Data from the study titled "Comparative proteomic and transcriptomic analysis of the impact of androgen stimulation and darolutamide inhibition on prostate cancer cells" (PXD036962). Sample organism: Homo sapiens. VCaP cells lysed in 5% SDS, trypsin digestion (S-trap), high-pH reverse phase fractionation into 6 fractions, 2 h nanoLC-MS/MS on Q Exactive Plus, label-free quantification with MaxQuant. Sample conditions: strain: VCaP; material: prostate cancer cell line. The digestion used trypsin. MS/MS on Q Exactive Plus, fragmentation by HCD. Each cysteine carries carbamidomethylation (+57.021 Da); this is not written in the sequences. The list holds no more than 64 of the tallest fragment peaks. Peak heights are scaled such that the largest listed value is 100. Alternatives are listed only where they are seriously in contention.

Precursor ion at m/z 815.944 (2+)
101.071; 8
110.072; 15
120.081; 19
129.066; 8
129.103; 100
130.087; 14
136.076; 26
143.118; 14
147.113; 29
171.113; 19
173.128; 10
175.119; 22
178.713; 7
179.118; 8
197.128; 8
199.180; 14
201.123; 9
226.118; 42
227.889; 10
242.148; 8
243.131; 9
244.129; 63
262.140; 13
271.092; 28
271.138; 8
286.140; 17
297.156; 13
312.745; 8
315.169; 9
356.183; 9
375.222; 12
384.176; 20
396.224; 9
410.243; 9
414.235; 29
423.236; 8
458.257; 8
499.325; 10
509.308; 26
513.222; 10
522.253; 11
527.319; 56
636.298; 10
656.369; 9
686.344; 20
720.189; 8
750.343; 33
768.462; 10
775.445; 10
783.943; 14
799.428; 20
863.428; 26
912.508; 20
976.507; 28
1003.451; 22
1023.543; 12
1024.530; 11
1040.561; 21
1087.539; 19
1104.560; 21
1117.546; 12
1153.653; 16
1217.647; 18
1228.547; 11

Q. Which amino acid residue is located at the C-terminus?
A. Residue: lysine (K).

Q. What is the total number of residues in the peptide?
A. Its length is 14 residues.

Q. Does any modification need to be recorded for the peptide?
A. Yes. Reportable: oxidation on M11.

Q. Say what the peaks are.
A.
147.113,y1
262.140,y2
375.222,y3
522.253,y4
636.298,y5
750.343,y6
863.428,y7
976.507,y8
1104.560,y9
1217.647,y10
171.113,b2
286.140,b3
414.235,b4
527.319,b5
768.462,b7
129.103,y1-H2O
130.087,y1-NH3
244.129,y2-H2O
458.257,y4-CH4SO
686.344,y6-CH4SO
799.428,y7-CH4SO
912.508,y8-CH4SO
1087.539,y9-NH3
1153.653,y10-CH4SO
396.224,b4-H2O
509.308,b5-H2O
143.118,a2
499.325,a5
783.943,precursor-CH4SO++
242.148,internal IQ
101.071,imm(Q)

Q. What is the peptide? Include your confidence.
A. VADKIQLINNM[Oxidation]LDK (99%)

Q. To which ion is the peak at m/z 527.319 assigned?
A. The peak at m/z 527.319 belongs to b5, i.e. the first 5 residues (VADKI), charge 1+.

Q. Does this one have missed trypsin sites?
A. Count: 1. Location: after K4.

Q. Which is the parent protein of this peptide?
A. Phosphoglycerate kinase 1 (PGK1, P00558), residues 217 to 230.